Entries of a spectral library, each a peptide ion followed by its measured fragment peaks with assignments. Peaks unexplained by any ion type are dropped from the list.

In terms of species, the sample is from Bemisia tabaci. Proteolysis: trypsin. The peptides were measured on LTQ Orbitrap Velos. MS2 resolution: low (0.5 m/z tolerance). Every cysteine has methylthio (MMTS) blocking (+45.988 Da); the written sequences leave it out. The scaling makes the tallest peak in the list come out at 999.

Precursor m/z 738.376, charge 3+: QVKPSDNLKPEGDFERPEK
497.01	136	b9-18^2
529.27	73	y4
602.47	390	y10^2
637.34	63	b6-18
638.40	84	b12-18^2 or b6-17
655.33	65	b6
662.86	129	y17^3
666.34	46	y11^2
690.02	561	b18^3
696.02	238	b13-18^2 or y18^3
780.05	284	y13^2
805.40	103	y6
806.36	33	y6 isotope
864.44	76	b8-18
865.48	87	b8-17
866.39	38	b8-17 isotope
881.00	25	y15^2
882.58	29	b8
929.59	999	y16^2
977.37	78	y8
978.46	25	y8 isotope
993.58	410	y17^2
1203.39	263	y10
1204.39	150	y10 isotope
Probability: 99%

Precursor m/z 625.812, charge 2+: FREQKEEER
304.39	713	b2 or y2
433.39	349	y3 or b3
561.30	173	b4
616.54	895	prec-18^2
689.35	122	b5
690.49	148	y5
818.33	294	y6 or b6
930.43	133	b7-17 or y7-17
947.32	999	y7
948.34	579	y7 isotope
1076.31	298	b8
1077.39	229	b8 isotope
Probability: 99%

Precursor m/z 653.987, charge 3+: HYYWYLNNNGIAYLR
288.32	93	y2
451.40	184	y3
464.04	150	b3 or b6^2
517.97	184	y9^2
522.25	999	y4
523.35	271	y4 isotope
574.39	57	y10^2
577.88	167	b8^2
634.85	267	b9^2
635.47	285	y5
636.57	144	y5 isotope
663.49	236	b10^2
692.42	325	y6
693.41	147	y6 isotope
720.01	623	b11^2
755.60	272	b12^2
806.51	70	y7
813.31	405	b5
814.34	171	b5 isotope
828.07	111	b13-18^2
837.08	233	b13^2
893.69	159	b14^2
920.46	61	y8
926.30	171	b6
1034.39	79	y9
Probability: 99%

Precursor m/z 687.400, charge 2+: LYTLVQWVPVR
249.34	29	a2
371.54	999	y3
372.56	42	y3 isotope
442.46	29	y7^2
470.43	529	y4
471.48	42	y4 isotope
473.33	53	b4-18
491.35	48	b4
549.34	95	y9^2
562.32	63	a5
572.30	170	b5-18
590.35	161	b5
630.83	35	y10^2
656.41	464	y5
657.46	66	y5 isotope
678.33	605	prec-18^2
700.52	47	b6-18
718.42	153	b6
784.43	591	y6
785.43	101	y6 isotope
883.47	271	y7
884.52	58	y7 isotope
886.39	86	b7-18
904.38	296	b7
905.51	60	b7 isotope
985.45	396	b8-18
986.42	97	b8-18 isotope
996.47	115	y8
1003.41	860	b8
1004.41	181	b8 isotope
1097.48	167	y9
1199.54	48	b10
Probability: 99%

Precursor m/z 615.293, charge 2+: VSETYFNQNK
261.24	39	y2
486.29	63	y4-17
503.23	226	y4
504.37	96	y4 isotope
522.36	93	y8^2
552.23	28	a5
562.17	139	b5-18
563.22	24	b5-18 isotope
565.88	107	y9^2
580.22	141	b5
581.20	30	b5 isotope
606.48	999	prec-18^2
633.34	44	y5-17
650.29	440	y5
651.30	101	y5 isotope
709.29	79	b6-18
710.30	24	b6-18 isotope
727.29	76	b6
728.32	31	b6 isotope
796.35	25	y6-17
813.35	253	y6
814.32	114	y6 isotope
824.29	18	b7-17
841.27	26	b7
914.33	231	y7
915.33	88	y7 isotope
969.34	37	b8
1043.31	116	y8
1044.27	46	y8 isotope
1083.33	33	b9
Probability: 99%